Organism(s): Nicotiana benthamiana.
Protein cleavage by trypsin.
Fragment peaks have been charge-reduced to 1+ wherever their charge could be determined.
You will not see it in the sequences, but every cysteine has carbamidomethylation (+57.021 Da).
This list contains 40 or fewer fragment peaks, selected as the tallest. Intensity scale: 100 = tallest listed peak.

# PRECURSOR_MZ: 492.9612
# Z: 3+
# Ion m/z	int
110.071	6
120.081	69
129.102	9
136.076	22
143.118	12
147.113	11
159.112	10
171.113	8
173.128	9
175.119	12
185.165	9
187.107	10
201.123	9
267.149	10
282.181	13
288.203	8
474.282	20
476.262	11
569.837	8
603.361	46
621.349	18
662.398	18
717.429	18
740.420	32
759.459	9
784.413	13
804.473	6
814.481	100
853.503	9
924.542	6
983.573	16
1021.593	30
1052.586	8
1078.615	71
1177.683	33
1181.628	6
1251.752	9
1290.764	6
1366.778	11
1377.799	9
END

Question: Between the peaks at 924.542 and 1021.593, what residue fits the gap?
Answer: The separation is 97.051, consistent with proline (P) at residue mass 97.053.

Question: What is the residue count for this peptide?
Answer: 14 residues long.

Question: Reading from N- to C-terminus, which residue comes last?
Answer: Arginine (R)

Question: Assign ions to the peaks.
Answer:
* 175.119 = y1
* 603.361 = y5
* 740.420 = y6
* 853.503 = y7
* 924.542 = y8
* 1021.593 = y9
* 1078.615 = y10
* 1177.683 = y11
* 1290.764 = y12
* 1377.799 = y13
* 187.107 = b2
* 282.181 = b3-H2O
* 159.112 = a2
* 173.128 = internal SL-CO
* 201.123 = internal SL
* 110.071 = imm H
* 120.081 = imm F

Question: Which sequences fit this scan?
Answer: VSLVGPALHPFLAR
ID confidence: 99%
Other contenders: none